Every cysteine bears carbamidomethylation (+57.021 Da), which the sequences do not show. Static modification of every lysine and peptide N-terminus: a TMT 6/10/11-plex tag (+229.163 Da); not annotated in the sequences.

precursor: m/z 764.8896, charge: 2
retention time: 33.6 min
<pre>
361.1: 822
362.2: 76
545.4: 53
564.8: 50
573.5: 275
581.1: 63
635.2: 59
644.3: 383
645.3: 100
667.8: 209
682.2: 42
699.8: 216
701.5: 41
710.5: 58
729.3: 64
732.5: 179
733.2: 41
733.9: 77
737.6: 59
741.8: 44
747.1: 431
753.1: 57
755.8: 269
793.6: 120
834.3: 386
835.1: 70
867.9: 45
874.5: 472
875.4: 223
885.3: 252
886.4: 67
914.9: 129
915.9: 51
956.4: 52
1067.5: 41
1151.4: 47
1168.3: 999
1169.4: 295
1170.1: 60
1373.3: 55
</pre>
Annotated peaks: 361.1 is y2, 885.3 is y7, 956.4 is y8, 644.3 is b4, 1168.3 is b9, 1067.5 is y9-NH3, 1151.4 is b9-NH3, 755.8 is precursor-H2O²⁺, 362.2 is y2 13C, 645.3 is b4 13C, 886.4 is y7 13C, 1169.4 is b9 13C
Match: SQQAPPNTDWR 0.90
Modifications: only the fixed ones; Precursor mass error: +0.9 ppm; Matched intensity: 48%; Stretches of unproven order: S1-Q3, P5-D9, W10-R11

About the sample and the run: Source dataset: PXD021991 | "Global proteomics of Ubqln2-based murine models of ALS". The study's record names Homo sapiens and Mus musculus. Recorded for this sample: material: hippocampus; tmt channels: Ubqln2 knockout and wild type littermates mixed; method: TMT10-plex SPS-MS3, Orbitrap Fusion; fraction: 9. Protease used: trypsin. MS/MS fragmentation: CID. The fragment scans are low resolution (about ±0.5 m/z).